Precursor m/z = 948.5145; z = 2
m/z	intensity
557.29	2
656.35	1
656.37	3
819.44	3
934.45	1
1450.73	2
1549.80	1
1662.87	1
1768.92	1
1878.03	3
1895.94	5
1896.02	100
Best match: KADIEVYDMSGKLVISK (90%)
Modified residues: none
Chemical formula: C84H142N20O27S
Monoisotopic mass: 1895.0074 Da
Mass error: +3.7 ppm
Intensity explained: 91%
Backbone bonds with an ion: 7 of 16
Observed mass: 1895.014 Da
Annotation: 1896.02 (parent), 656.37 (b6), 819.44 (b7), 557.29 (b5), 1450.73 (b13), 1662.87 (b15), 1549.80 (b14), 934.45 (b8)

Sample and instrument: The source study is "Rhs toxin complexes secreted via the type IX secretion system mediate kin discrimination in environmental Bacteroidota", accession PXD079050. The analysed material came from Chryseobacterium nematophagum. Sample conditions: material: culture supernatant (secreted proteins); genotype: wild type; time: overnight culture; extract: TCA precipitation. Enzyme used for proteolysis: trypsin. Acquisition was done on timsTOF HT.